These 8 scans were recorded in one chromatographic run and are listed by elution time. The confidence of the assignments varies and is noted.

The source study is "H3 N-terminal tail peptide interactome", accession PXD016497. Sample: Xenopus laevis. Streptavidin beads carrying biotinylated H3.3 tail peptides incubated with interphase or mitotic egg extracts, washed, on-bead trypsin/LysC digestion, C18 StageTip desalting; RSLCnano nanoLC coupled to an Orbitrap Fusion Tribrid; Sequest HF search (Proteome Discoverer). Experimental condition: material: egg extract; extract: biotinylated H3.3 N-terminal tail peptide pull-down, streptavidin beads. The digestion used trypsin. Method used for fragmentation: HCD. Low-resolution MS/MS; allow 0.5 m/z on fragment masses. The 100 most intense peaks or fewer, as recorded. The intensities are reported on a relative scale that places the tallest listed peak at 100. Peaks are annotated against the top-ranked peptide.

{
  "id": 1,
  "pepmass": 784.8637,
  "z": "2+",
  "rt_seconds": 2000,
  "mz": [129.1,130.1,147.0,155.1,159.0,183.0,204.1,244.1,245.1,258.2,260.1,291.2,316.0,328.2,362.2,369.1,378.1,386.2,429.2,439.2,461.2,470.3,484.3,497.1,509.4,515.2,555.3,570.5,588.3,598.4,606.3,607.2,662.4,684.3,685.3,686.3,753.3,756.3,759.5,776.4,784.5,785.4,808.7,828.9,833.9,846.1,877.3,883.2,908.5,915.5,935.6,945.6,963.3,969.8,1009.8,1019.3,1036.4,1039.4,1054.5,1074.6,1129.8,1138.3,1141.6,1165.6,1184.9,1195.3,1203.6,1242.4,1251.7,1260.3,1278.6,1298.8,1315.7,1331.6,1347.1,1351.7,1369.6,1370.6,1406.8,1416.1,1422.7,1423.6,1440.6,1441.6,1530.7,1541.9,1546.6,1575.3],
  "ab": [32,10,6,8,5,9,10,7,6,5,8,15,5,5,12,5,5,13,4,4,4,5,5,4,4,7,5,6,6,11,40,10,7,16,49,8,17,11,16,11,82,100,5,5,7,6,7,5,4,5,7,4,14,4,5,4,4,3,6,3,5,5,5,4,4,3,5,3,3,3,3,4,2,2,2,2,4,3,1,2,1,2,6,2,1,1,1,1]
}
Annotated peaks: {"147.0": "y1+", "204.1": "y2+", "291.2": "y3+", "362.2": "y4+", "606.3": "y6+", "1054.5": "y9+", "1369.6": "y12+", "685.3": "y12++", "1440.6": "y13+", "386.2": "b4+", "515.2": "b5+", "963.3": "b8+", "1278.6": "b11+", "129.1": "y1-H2O+", "1036.4": "y9-H2O+", "1423.6": "y13-NH3+", "183.0": "b2-NH3+", "369.1": "b4-NH3+", "497.1": "b5-H2O+", "598.4": "b6-H2O+", "607.2": "y6+ isotope", "1370.6": "y12+ isotope", "1441.6": "y13+ isotope"}
Best match: KAADETW[Dioxidation]EPFASGK
Confidence: high
PTMs: dioxidation on W7
Monoisotopic mass: 1567.7155 Da
Error: -1.7 ppm

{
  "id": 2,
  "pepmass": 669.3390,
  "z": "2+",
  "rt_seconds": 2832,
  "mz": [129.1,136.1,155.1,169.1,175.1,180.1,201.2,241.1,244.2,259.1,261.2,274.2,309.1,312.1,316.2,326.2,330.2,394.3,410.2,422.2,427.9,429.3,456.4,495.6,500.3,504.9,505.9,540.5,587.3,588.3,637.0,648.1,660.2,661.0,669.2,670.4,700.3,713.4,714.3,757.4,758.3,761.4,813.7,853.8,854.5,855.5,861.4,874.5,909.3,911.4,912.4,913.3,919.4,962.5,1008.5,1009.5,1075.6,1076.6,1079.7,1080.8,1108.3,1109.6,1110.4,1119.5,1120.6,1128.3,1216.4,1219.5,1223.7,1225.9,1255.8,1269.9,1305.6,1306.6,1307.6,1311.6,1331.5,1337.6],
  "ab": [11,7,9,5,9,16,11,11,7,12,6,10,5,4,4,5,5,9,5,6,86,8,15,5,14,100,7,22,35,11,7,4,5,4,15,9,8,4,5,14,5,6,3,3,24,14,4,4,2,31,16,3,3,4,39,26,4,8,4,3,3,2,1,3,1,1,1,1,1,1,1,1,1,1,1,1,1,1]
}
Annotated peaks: {"175.1": "y1+", "274.2": "y2+", "500.3": "y4+", "587.3": "y5+", "700.3": "y6+", "757.4": "y7+", "854.5": "y8+", "427.9": "y8++", "911.4": "y9+", "456.4": "y9++", "1008.5": "y10+", "504.9": "y10++", "1079.7": "y11+", "540.5": "y11++", "259.1": "b2+", "330.2": "b3+", "241.1": "b2-H2O+", "312.1": "b3-H2O+", "588.3": "y5+ isotope", "758.3": "y7+ isotope", "855.5": "y8+ isotope", "912.4": "y9+ isotope", "1009.5": "y10+ isotope"}
Best match: EEAPGPGISPEVR
Confidence: very high
PTMs: none
Monoisotopic mass: 1336.6623 Da
Error: +0.9 ppm
Termini: one end was not made by the enzyme

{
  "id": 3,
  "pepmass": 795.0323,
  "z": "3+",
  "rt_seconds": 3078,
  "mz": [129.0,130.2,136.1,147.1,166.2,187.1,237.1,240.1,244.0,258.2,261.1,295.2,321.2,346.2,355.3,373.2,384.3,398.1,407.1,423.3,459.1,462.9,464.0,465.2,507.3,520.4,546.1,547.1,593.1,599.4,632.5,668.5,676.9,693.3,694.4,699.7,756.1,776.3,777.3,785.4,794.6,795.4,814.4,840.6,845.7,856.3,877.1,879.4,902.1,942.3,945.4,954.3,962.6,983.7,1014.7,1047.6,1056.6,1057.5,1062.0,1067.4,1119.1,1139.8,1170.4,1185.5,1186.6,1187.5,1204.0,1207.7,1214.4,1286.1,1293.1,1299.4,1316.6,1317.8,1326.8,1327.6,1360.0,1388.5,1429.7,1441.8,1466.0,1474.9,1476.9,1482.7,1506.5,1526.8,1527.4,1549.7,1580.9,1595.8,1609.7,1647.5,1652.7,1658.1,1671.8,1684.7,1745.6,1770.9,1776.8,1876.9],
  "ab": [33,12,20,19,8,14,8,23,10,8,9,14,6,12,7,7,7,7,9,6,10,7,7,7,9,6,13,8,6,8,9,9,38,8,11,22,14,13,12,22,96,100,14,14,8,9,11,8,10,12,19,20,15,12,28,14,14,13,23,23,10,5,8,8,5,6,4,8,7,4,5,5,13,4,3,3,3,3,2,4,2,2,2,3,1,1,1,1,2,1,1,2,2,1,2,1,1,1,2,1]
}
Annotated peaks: {"147.1": "y1+", "346.2": "y3+", "546.1": "y5+", "814.4": "y7+", "942.3": "y8+", "1057.5": "y9+", "1185.5": "y10+", "593.1": "y10++", "1316.6": "y11+", "1429.7": "y12+", "1671.8": "y14+", "902.1": "y15++", "1014.7": "y17++", "676.9": "y17+++", "954.3": "b8+", "1067.4": "b9+", "785.4": "b13++", "1119.1": "b19++", "129.0": "y1-H2O+", "776.3": "b13-H2O++", "1186.6": "y10+ isotope"}
Best match: STS[Phospho]PKMEIIMQDQHMSLAQK
Confidence: low
Alternative assignments: S[Phospho]TSPKMEIIMQDQHMSLAQK (very low); ST[Phospho]SPKMEIIMQDQHMSLAQK (very low)
The doubt is over which residue is modified.

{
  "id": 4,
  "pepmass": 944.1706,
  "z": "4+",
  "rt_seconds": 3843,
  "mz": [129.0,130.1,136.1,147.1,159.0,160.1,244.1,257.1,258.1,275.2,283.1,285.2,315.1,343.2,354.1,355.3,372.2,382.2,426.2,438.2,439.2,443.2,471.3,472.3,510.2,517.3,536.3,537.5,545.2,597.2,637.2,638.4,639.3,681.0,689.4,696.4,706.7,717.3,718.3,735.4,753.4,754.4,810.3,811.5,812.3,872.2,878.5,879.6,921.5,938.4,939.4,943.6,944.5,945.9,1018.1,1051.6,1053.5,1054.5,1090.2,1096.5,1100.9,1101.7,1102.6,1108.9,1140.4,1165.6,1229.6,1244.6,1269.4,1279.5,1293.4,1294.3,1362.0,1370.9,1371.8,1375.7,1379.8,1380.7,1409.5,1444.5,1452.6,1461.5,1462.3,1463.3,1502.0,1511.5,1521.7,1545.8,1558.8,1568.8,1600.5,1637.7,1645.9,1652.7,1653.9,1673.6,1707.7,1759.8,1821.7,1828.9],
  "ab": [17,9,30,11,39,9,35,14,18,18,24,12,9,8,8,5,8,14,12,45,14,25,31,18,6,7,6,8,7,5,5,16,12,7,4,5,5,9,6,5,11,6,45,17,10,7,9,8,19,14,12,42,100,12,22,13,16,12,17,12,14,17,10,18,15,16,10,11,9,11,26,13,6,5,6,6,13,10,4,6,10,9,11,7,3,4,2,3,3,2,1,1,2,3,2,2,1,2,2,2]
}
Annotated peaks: {"147.1": "y1+", "275.2": "y2+", "438.2": "y3+", "638.4": "y5+", "810.3": "y7+", "938.4": "y8+", "1053.5": "y9+", "1140.4": "y10+", "1759.8": "y15+", "1051.6": "y18++", "1108.9": "y19++", "1165.6": "y20++", "1461.5": "y25++", "343.2": "b3+", "471.3": "b5+", "1444.5": "b14+", "1568.8": "b29++", "257.1": "y2-H2O+", "921.5": "y8-NH3+", "1452.6": "y25-H2O++", "382.2": "b4-H2O+", "315.1": "a3+", "372.2": "a4+", "129.0": "a2+ or y1-H2O+", "753.4": "y6+ or b8+", "136.1": "immonium Y", "159.0": "immonium W", "439.2": "y3+ isotope", "811.5": "y7+ isotope"}
Best match: GVWGAPGQVYGDQELDARDPN[Deamidated]YDESDQGDTVYQK
Confidence: low
Alternative assignments: GVWGAPGQVYGDQELDARDPNYDESDQGDTVYQK at M+1 (very low); GVWGAPGQ[Deamidated]VYGDQELDARDPNYDESDQGDTVYQK (very low)

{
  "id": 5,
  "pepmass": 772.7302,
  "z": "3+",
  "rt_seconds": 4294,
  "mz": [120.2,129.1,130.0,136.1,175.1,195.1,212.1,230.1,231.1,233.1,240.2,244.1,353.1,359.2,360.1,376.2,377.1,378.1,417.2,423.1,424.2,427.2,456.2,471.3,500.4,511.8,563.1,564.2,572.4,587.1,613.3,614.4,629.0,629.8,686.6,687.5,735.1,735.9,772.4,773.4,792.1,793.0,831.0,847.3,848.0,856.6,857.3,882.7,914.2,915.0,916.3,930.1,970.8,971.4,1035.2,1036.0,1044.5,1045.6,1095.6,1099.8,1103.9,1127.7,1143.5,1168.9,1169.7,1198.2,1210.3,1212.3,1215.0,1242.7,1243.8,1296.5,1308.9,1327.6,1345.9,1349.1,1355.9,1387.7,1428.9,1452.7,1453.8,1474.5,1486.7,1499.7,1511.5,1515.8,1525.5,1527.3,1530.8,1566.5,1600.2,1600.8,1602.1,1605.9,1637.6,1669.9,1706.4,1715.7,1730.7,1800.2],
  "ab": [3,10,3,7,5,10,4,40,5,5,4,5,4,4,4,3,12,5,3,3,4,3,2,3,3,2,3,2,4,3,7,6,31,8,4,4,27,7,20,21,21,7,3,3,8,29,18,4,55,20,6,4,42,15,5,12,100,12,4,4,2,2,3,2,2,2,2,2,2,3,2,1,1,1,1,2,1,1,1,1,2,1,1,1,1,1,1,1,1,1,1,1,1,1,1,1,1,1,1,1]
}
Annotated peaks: {"175.1": "y1+", "417.2": "y3+", "613.3": "y5+", "1143.5": "y9+", "572.4": "y9++", "629.0": "y10++", "686.6": "y11++", "735.1": "y12++", "792.1": "y13++", "856.6": "y14++", "914.2": "y15++", "970.8": "y16++", "1044.5": "y17++", "230.1": "b2+", "377.1": "b3+", "212.1": "b2-H2O+", "359.2": "b3-H2O+", "360.1": "b3-NH3+", "120.2": "immonium F"}
Best match: TQFIDENPDLFNLRPVQNR
Confidence: very high
PTMs: none
Monoisotopic mass: 2315.1658 Da
Error: +1.3 ppm
Termini: one end was not made by the enzyme

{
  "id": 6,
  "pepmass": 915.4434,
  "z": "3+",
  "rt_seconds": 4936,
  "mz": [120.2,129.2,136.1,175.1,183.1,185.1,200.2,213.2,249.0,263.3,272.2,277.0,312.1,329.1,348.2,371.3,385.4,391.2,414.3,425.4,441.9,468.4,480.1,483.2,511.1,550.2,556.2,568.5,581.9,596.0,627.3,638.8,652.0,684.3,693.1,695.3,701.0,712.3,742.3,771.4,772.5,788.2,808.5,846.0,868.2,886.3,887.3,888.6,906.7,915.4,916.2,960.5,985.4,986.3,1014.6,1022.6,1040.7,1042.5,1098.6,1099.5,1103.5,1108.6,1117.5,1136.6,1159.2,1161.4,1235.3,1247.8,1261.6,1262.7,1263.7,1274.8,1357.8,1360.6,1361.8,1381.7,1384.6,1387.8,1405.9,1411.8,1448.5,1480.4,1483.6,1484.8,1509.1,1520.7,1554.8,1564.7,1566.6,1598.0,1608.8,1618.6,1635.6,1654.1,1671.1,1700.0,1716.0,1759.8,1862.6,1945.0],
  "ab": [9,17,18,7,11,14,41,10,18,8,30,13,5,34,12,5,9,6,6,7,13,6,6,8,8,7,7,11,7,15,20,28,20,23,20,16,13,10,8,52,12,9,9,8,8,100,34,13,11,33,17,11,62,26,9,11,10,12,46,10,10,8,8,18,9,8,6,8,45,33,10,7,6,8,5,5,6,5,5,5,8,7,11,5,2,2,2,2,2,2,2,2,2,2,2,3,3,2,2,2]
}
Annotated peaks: {"175.1": "y1+", "272.2": "y2+", "385.4": "y3+", "627.3": "y6+", "684.3": "y7+", "771.4": "y8+", "985.4": "y10+", "1098.6": "y11+", "1261.6": "y12+", "1360.6": "y13+", "1608.8": "y15+", "701.0": "y19+++", "200.2": "b2+", "329.1": "b3+", "1136.6": "b10+", "1384.6": "b12+", "693.1": "b12++", "1483.6": "b13+", "742.3": "b13++", "1759.8": "b15+", "183.1": "b2-NH3+", "312.1": "b3-NH3+", "414.3": "a4+", "868.2": "b8-H2O+ or y9-H2O+", "886.3": "y9+ or b8+", "1042.5": "y19-NH3++ or y19-H2O++", "136.1": "immonium Y", "986.3": "y10+ isotope", "1099.5": "y11+ isotope", "1262.7": "y12+ isotope", "1361.8": "y13+ isotope"}
Best match: AQEIAMQNHLPC[Trioxidation]VYLVDSGGANLPR
Confidence: high
PTMs: trioxidation on C12
Monoisotopic mass: 2743.3058 Da
Error: +0.9 ppm

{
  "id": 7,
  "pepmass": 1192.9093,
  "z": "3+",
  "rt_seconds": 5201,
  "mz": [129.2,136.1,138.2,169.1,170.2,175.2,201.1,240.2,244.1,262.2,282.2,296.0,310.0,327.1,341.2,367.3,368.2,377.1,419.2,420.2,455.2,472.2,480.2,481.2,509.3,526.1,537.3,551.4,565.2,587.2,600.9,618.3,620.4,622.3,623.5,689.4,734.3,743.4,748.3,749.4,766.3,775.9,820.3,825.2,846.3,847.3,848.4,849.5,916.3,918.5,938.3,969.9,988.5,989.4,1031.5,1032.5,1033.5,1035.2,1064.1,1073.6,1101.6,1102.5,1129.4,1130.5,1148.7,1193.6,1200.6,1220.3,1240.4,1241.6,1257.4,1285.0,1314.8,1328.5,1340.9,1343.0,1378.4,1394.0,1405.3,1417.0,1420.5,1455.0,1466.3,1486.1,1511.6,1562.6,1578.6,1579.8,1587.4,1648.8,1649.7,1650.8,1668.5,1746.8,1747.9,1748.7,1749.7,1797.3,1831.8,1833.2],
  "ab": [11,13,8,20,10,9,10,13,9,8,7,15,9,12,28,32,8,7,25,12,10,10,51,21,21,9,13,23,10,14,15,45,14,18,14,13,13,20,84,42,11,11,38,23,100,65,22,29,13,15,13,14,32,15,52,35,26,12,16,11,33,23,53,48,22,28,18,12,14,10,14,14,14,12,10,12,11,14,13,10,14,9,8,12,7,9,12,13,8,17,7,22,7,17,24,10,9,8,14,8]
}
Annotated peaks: {"175.2": "y1+", "419.2": "y3+", "846.3": "y6+", "1032.5": "y8+", "1129.4": "y9+", "1257.4": "y10+", "1420.5": "y11+", "1578.6": "y13+", "1746.8": "y15+", "296.0": "b3+", "367.3": "b4+", "480.2": "b5+", "820.3": "b8+", "988.5": "b10+", "1101.6": "b11+", "551.4": "b11++", "1200.6": "b12+", "600.9": "b12++", "748.3": "y6-H3PO4+", "1031.5": "y9-H3PO4+", "1648.8": "y15-H3PO4+", "1073.6": "a11+", "136.1": "immonium Y", "368.2": "b4+ isotope", "481.2": "b5+ isotope", "847.3": "y6+ isotope", "989.4": "b10+ isotope", "1033.5": "y8+ isotope", "1102.5": "b11+ isotope"}
Best match: ASHALPQDPAIVQSSLGSAPAASYQPSVPYS[Phospho]PFR
Confidence: high
PTMs: phosphorylation on S31
Monoisotopic mass: 3575.7086 Da
Error: -0.7 ppm

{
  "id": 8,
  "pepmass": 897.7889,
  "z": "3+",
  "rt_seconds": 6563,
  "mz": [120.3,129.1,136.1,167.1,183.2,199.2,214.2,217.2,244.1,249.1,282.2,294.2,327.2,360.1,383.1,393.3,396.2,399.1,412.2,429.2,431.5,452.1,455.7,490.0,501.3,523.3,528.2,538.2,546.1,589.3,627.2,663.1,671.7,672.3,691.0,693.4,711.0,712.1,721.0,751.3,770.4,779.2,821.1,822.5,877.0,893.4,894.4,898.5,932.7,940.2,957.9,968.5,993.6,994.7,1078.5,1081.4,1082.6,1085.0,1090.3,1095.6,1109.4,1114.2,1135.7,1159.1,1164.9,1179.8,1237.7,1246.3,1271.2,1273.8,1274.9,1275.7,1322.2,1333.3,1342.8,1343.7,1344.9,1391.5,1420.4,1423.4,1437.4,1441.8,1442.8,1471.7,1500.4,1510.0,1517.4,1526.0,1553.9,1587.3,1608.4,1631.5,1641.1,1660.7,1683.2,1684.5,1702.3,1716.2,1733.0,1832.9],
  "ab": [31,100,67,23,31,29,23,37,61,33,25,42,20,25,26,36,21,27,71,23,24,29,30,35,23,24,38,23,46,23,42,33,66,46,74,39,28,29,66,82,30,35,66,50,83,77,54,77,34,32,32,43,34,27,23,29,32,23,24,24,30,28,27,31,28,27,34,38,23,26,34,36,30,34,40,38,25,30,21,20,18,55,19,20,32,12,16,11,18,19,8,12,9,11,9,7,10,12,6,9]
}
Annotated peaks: {"244.1": "y2+", "412.2": "y4+", "751.3": "y7+", "822.5": "y8+", "893.4": "y9+", "672.3": "y13++", "721.0": "y14++", "770.4": "y15++", "821.1": "y16++", "1109.4": "y22++", "546.1": "b5+", "129.1": "y1-H2O+", "1832.9": "y18-H2O+", "627.2": "b6-H2O+", "894.4": "y9+ isotope"}
Best match: ESEEAVPVPITVPS[Phospho]PSVAAPEIPAPK
Confidence: moderate
Alternative assignments: ESEEAVPVPITVPSPS[Phospho]VAAPEIPAPK (very low)
The doubt is over which residue is modified.